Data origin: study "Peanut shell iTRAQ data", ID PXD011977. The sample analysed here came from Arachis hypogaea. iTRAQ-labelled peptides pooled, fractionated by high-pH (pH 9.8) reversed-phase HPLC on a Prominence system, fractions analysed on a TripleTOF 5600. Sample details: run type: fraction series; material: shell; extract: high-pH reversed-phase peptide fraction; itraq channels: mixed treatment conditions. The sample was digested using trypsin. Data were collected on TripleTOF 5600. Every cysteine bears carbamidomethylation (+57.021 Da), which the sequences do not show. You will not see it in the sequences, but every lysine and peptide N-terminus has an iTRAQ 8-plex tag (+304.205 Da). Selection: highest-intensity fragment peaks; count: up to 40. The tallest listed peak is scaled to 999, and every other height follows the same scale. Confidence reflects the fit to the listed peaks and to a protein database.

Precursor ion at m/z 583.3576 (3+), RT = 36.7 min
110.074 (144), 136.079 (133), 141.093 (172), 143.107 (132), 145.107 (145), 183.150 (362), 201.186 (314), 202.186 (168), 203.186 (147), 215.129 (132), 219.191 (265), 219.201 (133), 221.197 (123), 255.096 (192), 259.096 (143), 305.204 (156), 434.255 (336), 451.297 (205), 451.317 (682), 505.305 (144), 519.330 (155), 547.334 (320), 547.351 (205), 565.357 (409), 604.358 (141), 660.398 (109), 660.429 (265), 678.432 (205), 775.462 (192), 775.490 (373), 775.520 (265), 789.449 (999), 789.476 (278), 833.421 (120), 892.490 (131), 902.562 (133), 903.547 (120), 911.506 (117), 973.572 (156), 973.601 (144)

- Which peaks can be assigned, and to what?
  451.32 [y_1 +K]; 565.36 [y_2 +N]; 678.43 [y_3 +I]; 775.49 [y_4 +P]; 434.26 [b_1 +E]; 547.33 [b_2 +L]; 660.43 [b_3 +L]; 789.48 [b_4 +E]; 902.56 [b_5 +L]; 973.60 [b_6 +A]; 547.35 [y_2-H2O]

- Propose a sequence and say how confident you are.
  ELLELAPINK
Reliability: high, 99%

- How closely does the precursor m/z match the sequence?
  The deviation from the calculated m/z of 583.3641 is -11.2 ppm.